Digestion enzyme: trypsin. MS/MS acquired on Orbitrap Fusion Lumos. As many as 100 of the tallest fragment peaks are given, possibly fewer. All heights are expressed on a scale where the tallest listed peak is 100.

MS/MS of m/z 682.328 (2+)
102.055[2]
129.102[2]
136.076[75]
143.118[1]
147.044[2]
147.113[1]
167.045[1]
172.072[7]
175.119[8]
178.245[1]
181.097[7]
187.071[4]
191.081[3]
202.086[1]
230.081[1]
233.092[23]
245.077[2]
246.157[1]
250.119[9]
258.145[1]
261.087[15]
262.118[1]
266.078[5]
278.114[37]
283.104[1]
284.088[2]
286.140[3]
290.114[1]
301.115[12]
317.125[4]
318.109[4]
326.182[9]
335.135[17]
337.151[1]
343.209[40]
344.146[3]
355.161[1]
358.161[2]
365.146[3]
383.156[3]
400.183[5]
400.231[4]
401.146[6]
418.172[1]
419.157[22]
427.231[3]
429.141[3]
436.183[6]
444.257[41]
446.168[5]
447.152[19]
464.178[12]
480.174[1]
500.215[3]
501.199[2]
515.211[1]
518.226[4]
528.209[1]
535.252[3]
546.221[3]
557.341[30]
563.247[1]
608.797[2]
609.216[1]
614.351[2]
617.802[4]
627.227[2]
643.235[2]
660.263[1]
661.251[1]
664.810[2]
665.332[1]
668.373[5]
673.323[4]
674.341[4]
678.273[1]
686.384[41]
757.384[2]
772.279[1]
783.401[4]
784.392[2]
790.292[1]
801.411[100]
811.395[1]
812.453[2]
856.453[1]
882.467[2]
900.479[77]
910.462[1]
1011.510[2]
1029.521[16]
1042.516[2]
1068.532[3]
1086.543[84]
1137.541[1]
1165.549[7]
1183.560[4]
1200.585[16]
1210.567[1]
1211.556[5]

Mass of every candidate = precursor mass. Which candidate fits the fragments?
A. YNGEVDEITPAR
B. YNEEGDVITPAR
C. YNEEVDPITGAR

Answer: A
Matched b and y ions by option: 16 for A, 8 for B and 6 for C.

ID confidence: secure
What each peak is: 801.411 is y7; 1086.543 is y10; 900.479 is y8; 136.076 is Y immonium; 444.257 is y4; 686.384 is y6; 343.209 is y3; 278.114 is b2; 557.341 is y5; 447.152 is b4-NH3; 335.135 is b3; 1200.585 is y11; 1029.521 is y9; 261.087 is b2-NH3; 301.115 is internal NGE; 464.178 is b4; 250.119 is a2; 326.182 is y3-NH3; 175.119 is y1; 172.072 is internal NG; 436.183 is a4; 668.373 is y6-H2O; 446.168 is b4-H2O; 400.183 is internal NGEV; 187.071 is internal GE; 317.125 is b3-H2O; 1183.560 is y11-NH3; 673.323 is prec-H2O^2; 318.109 is b3-NH3; 783.401 is y7-H2O; 286.140 is internal GEV; 427.231 is y4-NH3; 546.221 is b5-NH3; 1068.532 is y10-H2O; 535.252 is a5; 344.146 is internal EVD; 882.467 is y8-H2O; 784.392 is y7-NH3; 1011.510 is y9-H2O; 245.077 is internal DE; 358.161 is internal DEI; 102.055 is E immonium; 563.247 is b5; 678.273 is b6; 246.157 is y2; 790.292 is b7-NH3; 283.104 is internal NGE-H2O; 661.251 is b6-NH3; 660.263 is b6-H2O